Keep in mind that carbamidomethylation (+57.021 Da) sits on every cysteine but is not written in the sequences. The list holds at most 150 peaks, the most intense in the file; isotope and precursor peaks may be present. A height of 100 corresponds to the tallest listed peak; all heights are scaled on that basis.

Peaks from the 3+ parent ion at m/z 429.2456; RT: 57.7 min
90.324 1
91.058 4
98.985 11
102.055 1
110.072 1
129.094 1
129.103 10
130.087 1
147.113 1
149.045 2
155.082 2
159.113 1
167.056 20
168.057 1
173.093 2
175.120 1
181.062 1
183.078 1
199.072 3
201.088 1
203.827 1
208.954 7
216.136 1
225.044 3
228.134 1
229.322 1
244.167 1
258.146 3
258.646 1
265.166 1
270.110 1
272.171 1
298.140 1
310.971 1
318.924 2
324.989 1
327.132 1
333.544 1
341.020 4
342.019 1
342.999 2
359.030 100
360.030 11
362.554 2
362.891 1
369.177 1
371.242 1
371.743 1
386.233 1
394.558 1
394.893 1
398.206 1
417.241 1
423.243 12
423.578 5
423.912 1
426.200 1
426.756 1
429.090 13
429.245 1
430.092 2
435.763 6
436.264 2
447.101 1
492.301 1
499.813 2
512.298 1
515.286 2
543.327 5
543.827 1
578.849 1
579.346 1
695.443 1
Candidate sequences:
  EASKEIVTRPR | 90%
Modifications: none; Error: -0.0 ppm; Cleavages seen: 8 of 10; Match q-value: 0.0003; Source protein: Pyruvate carboxylase 1 (pyc-1, O17732); Position in protein: 1089-1099; Observed mass: 1284.715 Da; Order taken from the database: I6-V7, T8-R9
Peak identities: a1 102.055 | a2 173.093 | y1 175.120 | b2-18 183.078 | b2 201.088 | y4^2 265.166 | b3-18 270.110 | y2 272.171 | y8^3 333.544 | y9^3 362.554 | y9^3 13C 362.891 | y6^2 371.242 | y6^2 13C 371.743 | y10^3 386.233 | b4-18 398.206 | p-18^3 423.243 | p-18^3 13C 423.578 | p-18^3 13C2 423.912 | y7-18^2 426.756 | p^3 429.245 | y7^2 435.763 | y7^2 13C 436.264 | y8^2 499.813 | y4-17 512.298 | y9^2 543.327 | y9^2 13C 543.827 | y10^2 578.849 | y10^2 13C 579.346

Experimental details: The sample was sourced from Caenorhabditis elegans. Recorded for this sample: material: whole animals, neuronal proteins labelled by TurboID; genotype: pan-neuronal pkc-1(A160E) gain of function; pan-neuronal TurboID; time: young adult; extract: streptavidin-enriched proteins, phosphopeptides. Proteolytic enzyme: trypsin. Acquired on Q Exactive HF with HCD.